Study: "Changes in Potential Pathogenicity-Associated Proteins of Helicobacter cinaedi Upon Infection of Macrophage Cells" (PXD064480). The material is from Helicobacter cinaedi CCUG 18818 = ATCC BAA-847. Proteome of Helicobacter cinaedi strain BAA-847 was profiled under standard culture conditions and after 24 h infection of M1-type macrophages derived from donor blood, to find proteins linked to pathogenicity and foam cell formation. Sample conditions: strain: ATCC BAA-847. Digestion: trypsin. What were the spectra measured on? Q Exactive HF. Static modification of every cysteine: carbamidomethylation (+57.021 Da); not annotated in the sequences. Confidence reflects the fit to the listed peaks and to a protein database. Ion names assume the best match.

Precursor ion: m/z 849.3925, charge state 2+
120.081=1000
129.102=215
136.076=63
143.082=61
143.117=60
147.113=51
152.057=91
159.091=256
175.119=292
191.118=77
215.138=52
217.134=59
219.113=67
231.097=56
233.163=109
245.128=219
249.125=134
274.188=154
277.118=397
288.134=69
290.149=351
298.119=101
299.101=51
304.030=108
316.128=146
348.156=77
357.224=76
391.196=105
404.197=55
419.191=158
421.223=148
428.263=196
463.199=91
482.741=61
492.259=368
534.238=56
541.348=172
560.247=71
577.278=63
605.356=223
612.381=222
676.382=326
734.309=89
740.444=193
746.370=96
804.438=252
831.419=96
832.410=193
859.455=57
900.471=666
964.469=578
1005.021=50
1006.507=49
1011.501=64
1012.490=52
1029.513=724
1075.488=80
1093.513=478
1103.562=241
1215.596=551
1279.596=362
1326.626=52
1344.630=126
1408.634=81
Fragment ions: immonium F 120.081; b2 143.082; immonium W 159.091; y1 175.119; internal-AF-CO 191.118; internal-AF 219.113; internal-FE-CO 249.125; y2 274.188; internal-FE 277.118; internal-EW-CO 288.134; b3 290.149; internal-EW-H2O 298.119; internal-EW 316.128; internal-AFE 348.156; y3-CH4SO 357.224; a4 391.196; y3-NH3 404.197; b4 419.191; y3 421.223; y4-CH4SO 428.263; internal-FEW 463.199; y8(2+) 482.741; y4 492.259; internal-AFEW 534.238; y5-CH4SO 541.348; y6-CH4SO 612.381; y6 676.382; b6 734.309; y7-CH4SO 740.444; y7 804.438; y8-CH4SO 900.471; y8 964.469; y9-CH4SO 1029.513; y9-H2O 1075.488; y9 1093.513; y10-CH4SO 1215.596; y10 1279.596; y11-CH4SO 1344.630; y11 1408.634
Interpretation: AAFEWECQALAM[+15.9949]VR 0.99
Modifications: oxidation on M12
Bonds covered: 11 of 13
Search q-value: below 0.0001
From protein: Phosphoenolpyruvate synthase (ppsA, A0AAI8QG50)
Precursor neutral mass: 1696.770 Da